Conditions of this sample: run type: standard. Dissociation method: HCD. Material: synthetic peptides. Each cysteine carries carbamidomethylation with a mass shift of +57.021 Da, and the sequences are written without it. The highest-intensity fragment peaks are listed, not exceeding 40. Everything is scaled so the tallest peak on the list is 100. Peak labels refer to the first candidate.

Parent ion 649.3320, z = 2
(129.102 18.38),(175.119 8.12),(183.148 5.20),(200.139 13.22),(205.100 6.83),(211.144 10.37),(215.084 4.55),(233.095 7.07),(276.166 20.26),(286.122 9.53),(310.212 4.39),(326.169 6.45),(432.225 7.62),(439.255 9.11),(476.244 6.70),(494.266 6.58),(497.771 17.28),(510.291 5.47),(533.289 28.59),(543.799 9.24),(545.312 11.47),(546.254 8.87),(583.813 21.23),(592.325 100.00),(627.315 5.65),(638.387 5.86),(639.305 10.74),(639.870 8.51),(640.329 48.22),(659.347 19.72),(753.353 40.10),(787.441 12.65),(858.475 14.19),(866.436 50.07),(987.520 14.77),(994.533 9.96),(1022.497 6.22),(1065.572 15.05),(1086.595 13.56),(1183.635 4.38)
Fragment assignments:
m/z 175.119: y1
m/z 200.139: internal AK
m/z 205.100: a2
m/z 215.084: b2-H2O
m/z 233.095: b2
m/z 276.166: y2
m/z 286.122: b3-H2O
m/z 432.225: b4
m/z 476.244: y4
m/z 497.771: y8 2+
m/z 533.289: y9 2+
m/z 545.312: b5
m/z 583.813: y10 2+
m/z 639.305: y5
m/z 640.329: p-H2O 2+
m/z 659.347: b6
m/z 753.353: y6
m/z 866.436: y7
m/z 994.533: y8
m/z 1022.497: b9
m/z 1065.572: y9
Rank 1: MTAKLNYAETR (near certain, 99%)
Formula: C55H92N16O18S; Calculated monoisotopic mass: 1296.6496 Da; Explained intensity: 58%; Precursor neutral mass: 1296.649 Da; Order not shown by the fragments: A8-E9